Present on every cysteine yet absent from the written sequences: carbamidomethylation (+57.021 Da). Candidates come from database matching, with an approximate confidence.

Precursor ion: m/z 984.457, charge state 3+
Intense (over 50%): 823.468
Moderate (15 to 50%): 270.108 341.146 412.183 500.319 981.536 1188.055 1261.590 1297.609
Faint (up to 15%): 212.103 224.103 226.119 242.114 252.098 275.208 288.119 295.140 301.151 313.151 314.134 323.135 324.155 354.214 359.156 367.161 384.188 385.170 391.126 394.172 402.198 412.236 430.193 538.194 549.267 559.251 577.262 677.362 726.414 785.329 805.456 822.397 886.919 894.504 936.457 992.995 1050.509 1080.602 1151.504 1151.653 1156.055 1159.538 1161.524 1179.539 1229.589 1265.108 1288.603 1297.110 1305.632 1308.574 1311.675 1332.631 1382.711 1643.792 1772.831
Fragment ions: y2 +KK 275.208; y4 +PQ 500.319; y6 +PE 726.414; y7 +P 823.468; y7^2+ 412.236; y8 +A 894.504; y9 +S 981.536; y10 +V 1080.602; y12 +CA 1311.675; y13 +A 1382.711; y15 +NM[Oxidation] 1643.792; y15^2+ 822.397; y16 +E 1772.831; y16^2+ 886.919; y17^2+ +V 936.457; y18^2+ +L 992.995; y19^2+ +D 1050.509; y20^2+ +W[Dioxidation] 1159.538; y21^2+ +G 1188.055; y22^2+ +F 1261.590; y23^2+ +A 1297.110; y24^2+ +A 1332.631; b3 +EGT 288.119; b4 +A 359.156; b5 +A 430.193; b6 +F 577.262; b11 1179.539; b12 +E 1308.574; y7-H2O 805.456; y21-CH4SO^2+ 1156.055; y22-CH4SO^2+ 1229.589; y23-CH4SO^2+ 1265.108; y23-NH3^2+ 1288.603; b3-H2O 270.108; b4-H2O 341.146; b5-H2O 412.183; b6-H2O 559.251; b11-H2O 1161.524; a5 402.198; a6 549.267; int(PQ) 226.119; int(GTAA) 301.151; int(PPE) 324.155; int(PQK) 354.214; int(GW[Dioxidation]D) 391.126; int(FGW[Dioxidation]D) 538.194; int(PPEPQK) 677.362; y23^2+ isotope 1297.609
Interpretation: EGTAAFGW[Dioxidation]DLVENM[Oxidation]ACAVSAPPEPQKK [0.90]
PTMs: dioxidation on W8 and oxidation on M14; Monoisotopic mass: 2950.3477 Da; Organism: Cupriavidus necator

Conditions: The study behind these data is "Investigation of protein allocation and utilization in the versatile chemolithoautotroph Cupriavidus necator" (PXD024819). Species sampled: Cupriavidus necator H16. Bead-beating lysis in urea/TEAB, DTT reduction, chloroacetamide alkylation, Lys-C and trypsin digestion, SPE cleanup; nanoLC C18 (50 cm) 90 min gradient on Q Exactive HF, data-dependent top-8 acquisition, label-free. Protease for the digest: trypsin. Note that the data were acquired on Q Exactive HF with HCD fragmentation.